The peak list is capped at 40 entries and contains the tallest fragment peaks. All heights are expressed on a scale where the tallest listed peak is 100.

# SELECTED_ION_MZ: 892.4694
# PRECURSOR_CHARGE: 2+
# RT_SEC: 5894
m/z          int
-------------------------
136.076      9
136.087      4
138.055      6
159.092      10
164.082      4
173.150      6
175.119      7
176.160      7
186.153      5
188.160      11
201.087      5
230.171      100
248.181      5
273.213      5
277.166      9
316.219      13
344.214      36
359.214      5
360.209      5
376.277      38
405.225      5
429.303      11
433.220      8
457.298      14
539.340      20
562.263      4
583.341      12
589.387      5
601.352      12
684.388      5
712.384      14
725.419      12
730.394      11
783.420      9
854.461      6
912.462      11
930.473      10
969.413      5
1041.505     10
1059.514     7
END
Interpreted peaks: no assignments
Peptide call: no confident match
Precursor neutral mass: 1782.924 Da

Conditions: The material is from Mus musculus. Proteins were subjected to digestion with trypsin. The instrument in this experiment was Orbitrap Fusion Lumos.